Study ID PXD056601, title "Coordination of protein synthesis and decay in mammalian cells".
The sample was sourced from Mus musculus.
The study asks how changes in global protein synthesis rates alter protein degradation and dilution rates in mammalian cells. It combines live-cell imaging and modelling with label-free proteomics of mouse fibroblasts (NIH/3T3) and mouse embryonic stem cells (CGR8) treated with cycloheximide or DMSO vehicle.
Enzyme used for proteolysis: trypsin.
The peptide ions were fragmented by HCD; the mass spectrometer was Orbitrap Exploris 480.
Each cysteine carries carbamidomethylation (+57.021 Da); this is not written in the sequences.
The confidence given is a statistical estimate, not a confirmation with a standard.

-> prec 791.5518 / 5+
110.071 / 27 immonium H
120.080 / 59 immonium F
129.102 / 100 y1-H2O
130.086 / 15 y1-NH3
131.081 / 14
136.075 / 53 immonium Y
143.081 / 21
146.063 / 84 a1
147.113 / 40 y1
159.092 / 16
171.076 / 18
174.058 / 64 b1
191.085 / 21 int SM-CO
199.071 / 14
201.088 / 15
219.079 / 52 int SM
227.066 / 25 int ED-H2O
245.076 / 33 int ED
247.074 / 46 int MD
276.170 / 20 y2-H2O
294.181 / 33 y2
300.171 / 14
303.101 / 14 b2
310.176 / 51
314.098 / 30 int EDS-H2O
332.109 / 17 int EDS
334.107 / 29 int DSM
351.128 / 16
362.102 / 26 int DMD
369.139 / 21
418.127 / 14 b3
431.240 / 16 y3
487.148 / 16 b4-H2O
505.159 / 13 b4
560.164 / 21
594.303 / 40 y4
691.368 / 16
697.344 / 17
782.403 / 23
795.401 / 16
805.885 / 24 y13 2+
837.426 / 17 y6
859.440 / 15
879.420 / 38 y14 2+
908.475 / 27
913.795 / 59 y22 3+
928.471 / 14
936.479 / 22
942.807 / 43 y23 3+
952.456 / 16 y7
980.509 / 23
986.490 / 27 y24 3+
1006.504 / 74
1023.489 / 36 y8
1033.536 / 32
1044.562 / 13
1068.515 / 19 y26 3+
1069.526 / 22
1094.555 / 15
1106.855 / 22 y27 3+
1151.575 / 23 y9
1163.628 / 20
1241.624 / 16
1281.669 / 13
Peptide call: (ac)-MEDSMDMDMSPLRPQNYLFGCELKADKDYHFK
Certainty: 99%
Mods: acetylation on the N-terminus
Elemental formula: C171H257N43O55S5
Theoretical neutral mass: 3952.7239 Da
Mass error: -0.3 ppm
Intensity explained: 67%
Backbone bonds with an ion: 19 of 31
Protein: Nucleophosmin (Npm1, Q61937)
Residues: 1-32
Neutral mass: 3952.723 Da